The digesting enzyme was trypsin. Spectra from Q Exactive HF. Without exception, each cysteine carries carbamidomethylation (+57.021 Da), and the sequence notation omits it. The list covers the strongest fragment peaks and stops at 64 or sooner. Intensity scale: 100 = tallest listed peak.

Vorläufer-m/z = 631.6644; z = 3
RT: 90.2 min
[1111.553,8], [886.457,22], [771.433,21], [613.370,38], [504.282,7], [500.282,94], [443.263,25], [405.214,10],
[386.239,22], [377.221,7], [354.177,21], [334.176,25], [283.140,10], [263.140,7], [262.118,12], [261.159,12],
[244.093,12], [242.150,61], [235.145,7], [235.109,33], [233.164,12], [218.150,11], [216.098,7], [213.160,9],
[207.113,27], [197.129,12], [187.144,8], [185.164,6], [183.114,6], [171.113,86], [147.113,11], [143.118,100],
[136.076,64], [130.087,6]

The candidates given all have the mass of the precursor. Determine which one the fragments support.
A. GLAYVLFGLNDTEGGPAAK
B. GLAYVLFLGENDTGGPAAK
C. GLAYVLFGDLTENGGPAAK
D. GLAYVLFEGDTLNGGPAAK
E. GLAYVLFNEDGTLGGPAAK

Choice E (GLAYVLFNEDGTLGGPAAK).

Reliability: 0.99
Peak labels: 143.12 [a2], 500.28 [y6], 171.11 [b2], 136.08 [imm(Y)], 242.15 [b3], 613.37 [y7], 235.11 [int(AY)], 207.11 [int(AY-CO)], 334.18 [int(AYV)], 443.26 [y5], 386.24 [y4], 886.46 [y10], 771.43 [y9], 261.16 [int(LF)], 262.12 [int(FN)], 233.16 [int(LF-CO)], 244.09 [int(NE)], 147.11 [y1], 218.15 [y2], 405.21 [b4], 283.14 [int(GGPA)], 213.16 [int(VL)], 263.14 [int(YV)], 235.15 [int(YV-CO)], 377.22 [y9-H2O++], 216.10 [int(NE-CO)], 504.28 [b5], 185.16 [int(VL-CO)], 130.09 [y1-NH3]